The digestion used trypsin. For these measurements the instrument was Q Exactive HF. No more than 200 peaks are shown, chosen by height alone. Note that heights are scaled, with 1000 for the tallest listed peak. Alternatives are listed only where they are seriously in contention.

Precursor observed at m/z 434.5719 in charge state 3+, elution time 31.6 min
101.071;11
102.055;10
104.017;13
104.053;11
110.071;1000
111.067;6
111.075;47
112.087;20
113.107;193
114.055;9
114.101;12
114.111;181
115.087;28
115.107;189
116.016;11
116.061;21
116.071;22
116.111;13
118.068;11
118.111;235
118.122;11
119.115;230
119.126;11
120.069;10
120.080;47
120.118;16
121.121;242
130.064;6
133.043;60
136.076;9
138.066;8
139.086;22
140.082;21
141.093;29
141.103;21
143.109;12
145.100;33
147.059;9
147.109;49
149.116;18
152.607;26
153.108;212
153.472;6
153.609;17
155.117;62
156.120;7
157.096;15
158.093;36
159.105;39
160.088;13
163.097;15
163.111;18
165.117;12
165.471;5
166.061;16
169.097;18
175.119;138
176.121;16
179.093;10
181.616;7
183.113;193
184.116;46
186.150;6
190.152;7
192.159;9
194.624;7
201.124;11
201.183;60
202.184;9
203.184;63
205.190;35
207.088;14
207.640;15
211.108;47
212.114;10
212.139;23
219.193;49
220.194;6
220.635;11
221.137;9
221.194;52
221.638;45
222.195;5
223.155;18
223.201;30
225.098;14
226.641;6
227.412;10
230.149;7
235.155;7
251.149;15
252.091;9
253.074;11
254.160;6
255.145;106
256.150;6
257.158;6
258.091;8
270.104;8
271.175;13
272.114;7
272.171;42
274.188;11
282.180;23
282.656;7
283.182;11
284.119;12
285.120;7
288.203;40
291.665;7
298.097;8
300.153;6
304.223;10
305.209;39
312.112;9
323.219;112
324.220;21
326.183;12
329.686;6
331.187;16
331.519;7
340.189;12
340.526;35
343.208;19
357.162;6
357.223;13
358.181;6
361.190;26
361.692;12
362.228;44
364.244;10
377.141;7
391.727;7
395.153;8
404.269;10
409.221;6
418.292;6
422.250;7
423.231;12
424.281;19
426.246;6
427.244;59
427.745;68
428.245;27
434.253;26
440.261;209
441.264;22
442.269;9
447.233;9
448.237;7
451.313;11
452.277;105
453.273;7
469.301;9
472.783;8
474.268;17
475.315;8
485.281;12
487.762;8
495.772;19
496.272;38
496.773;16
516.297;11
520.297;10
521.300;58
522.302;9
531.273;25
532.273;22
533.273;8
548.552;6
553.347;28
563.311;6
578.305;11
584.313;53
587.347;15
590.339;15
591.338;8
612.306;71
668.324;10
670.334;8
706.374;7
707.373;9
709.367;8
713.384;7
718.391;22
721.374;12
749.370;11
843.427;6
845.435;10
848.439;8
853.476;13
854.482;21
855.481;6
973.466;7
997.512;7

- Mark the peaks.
  110.07 = Imm-H; 121.12 = reporter; 118.11 = reporter; 119.12 = reporter; 440.26 = y4; 113.11 = reporter; 115.11 = reporter; 114.11 = reporter; 175.12 = y1; 255.15 = y2-NH3; 452.28 = b1; 612.31 = b2; 133.04 = Imm-C(cam); 584.31 = a2; 111.08 = Imm-H+i; 272.17 = y2; 158.09 = y1-NH3; 553.35 = y5; 282.18 = int(LPA); 441.26 = y4+i; 141.10 = int(PA-CO); 112.09 = Imm-R-NH3; 424.28 = a1; 343.21 = y3; 169.10 = int(PA); 223.16 = int(HL-CO); 120.12 = reporter; 176.12 = y1+i; 251.15 = int(HL); 116.11 = reporter; 721.37 = a3; 326.18 = y3-NH3; 423.23 = y4-NH3; 114.10 = reporter; 749.37 = b3; 118.12 = reporter; 220.64 = y4^2; 442.27 = y4+2i; 298.10 = int(C(cam)H); 422.25 = y4-H2O; 254.16 = y2-H2O; 256.15 = y2-NH3+i

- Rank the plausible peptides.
  (itraq8)-FC(cam)HLPAPR (0.99)